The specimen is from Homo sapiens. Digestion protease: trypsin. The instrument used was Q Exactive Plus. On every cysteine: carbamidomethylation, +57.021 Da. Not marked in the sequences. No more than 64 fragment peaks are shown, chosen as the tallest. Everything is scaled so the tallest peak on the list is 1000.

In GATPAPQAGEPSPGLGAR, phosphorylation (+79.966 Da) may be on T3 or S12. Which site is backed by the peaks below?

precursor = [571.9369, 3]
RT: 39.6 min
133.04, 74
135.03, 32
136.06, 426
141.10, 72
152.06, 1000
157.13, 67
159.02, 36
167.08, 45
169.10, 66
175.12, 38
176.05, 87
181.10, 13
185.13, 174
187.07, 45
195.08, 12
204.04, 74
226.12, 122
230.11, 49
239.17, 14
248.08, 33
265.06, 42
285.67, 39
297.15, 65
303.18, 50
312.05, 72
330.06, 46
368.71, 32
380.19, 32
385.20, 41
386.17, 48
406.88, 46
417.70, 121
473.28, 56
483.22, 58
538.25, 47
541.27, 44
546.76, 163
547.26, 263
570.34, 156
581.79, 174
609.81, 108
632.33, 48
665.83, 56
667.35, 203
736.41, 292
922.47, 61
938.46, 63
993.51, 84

Looking at b3 at 230.11 and y8(2+) at 417.70, the match is with S12, not with T3. The position is S12, as in GATPAPQAGEPS(ph)PGLGAR.

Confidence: 99%
Peak identities: y8-H3PO4 = 736.41; y6 = 570.34; y8(2+) = 417.70; y13-H3PO4(2+) = 609.81; y11-H3PO4 = 993.51; internal APQ = 297.15; y10-H3PO4 = 922.47; internal PQAGE = 483.22; y5 = 473.28; y3 = 303.18; b3 = 230.11; y6(2+) = 285.67; y1 = 175.12; b5-H2O = 380.19; y8-H3PO4(2+) = 368.71